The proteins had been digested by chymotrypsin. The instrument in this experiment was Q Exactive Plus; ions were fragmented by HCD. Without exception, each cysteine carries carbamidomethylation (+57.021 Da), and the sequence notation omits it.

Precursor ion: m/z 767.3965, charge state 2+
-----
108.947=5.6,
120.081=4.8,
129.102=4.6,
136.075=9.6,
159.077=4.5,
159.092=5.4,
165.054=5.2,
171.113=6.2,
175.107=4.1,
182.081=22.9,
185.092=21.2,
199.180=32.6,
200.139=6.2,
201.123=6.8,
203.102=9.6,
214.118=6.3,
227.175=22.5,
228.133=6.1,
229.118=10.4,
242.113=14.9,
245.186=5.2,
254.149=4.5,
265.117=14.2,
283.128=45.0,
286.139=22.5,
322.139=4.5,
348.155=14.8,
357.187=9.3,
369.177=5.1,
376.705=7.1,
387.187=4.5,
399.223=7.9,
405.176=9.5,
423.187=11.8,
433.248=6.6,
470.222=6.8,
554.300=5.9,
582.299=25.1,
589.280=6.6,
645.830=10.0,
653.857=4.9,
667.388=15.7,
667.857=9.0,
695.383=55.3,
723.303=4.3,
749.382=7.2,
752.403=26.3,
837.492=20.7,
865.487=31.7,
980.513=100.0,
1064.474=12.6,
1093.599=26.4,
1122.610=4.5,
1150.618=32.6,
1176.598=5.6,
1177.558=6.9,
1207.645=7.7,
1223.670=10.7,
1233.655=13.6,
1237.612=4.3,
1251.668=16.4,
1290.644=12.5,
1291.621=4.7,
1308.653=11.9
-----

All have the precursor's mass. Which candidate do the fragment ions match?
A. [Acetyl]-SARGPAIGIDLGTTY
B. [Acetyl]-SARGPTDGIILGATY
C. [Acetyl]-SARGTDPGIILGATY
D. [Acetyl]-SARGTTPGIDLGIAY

Best fit: A

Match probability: 99%
Annotation:
182.081	y1
283.128	y2
357.187	b3
582.299	b6
695.383	b7
752.403	b8
376.705	b8^2
865.487	b9
433.248	b9^2
980.513	b10
1093.599	b11
1150.618	b12
1251.668	b13
265.117	y2-H2O
423.187	y4-H2O
1233.655	b13-H2O
667.857	b14-H2O^2
554.300	a6
667.388	a7
837.492	a9
1223.670	a13
159.077	int. GT
171.113	int. IG
175.107	int. TT-CO
185.092	int. TT-H2O
201.123	int. ID-CO
203.102	int. TT
229.118	int. ID
286.139	int. GID
387.187	int. DLGT
399.223	int. IGID
136.075	imm Y